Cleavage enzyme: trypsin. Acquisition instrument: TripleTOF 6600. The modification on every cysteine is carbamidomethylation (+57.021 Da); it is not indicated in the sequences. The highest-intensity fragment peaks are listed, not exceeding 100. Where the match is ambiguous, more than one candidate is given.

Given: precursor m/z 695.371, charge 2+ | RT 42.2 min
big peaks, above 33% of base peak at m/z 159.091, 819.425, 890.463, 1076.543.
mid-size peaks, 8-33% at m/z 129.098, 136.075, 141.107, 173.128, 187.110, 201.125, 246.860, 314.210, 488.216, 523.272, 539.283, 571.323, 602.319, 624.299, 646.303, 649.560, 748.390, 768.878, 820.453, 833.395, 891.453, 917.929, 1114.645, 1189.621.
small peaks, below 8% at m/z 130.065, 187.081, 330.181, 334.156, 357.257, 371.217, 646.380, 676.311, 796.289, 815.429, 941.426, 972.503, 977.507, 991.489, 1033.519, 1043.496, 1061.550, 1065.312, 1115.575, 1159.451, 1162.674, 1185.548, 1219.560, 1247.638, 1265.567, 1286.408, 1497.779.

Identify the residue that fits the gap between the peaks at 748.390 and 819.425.
Gap of 71.035 observed, consistent with residue mass 71.037 for alanine (A).

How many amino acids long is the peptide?
12 residues.

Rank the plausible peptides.
SILWAADFELPK
How sure: near certain, 99%
Competing matches: none in contention

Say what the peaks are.
* 748.390 = y6
* 819.425 = y7 +A
* 890.463 = y8 +A
* 1076.543 = y9 +W
* 1189.621 = y10 +L
* 201.125 = b2 +SI
* 314.210 = b3 +L
* 571.323 = b5 +WA
* 1033.519 = b9
* 173.128 = a2
* 159.091 = Imm-W

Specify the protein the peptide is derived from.
Oxidoreductase, N-terminal protein (CEY00_Acc12216, A0A2R6QYG2), residues 194 to 205.

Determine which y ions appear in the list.
y6, y7, y8, y9 and y10.

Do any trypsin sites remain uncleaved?
Count: 0.